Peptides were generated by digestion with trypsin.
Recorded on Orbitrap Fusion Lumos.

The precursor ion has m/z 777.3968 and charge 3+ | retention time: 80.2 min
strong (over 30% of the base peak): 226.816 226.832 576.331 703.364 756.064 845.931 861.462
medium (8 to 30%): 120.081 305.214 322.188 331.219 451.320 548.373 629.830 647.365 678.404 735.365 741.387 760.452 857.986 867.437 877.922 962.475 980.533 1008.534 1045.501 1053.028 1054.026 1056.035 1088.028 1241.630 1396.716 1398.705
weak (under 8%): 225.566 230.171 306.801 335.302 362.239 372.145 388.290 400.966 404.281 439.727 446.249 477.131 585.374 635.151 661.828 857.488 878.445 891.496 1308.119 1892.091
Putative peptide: (tmtpro)-GVDLGDFPVM(ox)TFAEAERR (90%)
Chemical formula: C96[13C]7H161N25[15N]2O32S
Theoretical neutral mass: 2329.1697 Da
Explained intensity: 47%
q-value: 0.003
Precursor neutral mass: 2329.169 Da
Assigned peaks: precursor-CH4SO+++ (756.064), b(6)+ (861.462), y(12)-CH4SO++ (703.364), b(3)+ (576.331), y(15)-CH4SO++ (845.931), b(7)+ (1008.534), y(11)-CH4SO++ (629.830), immonium F (120.081), y(12)++ (735.365), y(8)-NH3+ (962.475), a(7)+ (980.533), y(15)++ (877.922), y(2)+ (331.219), tag ion (305.214), y(7)+ (878.445), b(1)+ (362.239), y(11)++ (661.828), y(7)++ (439.727)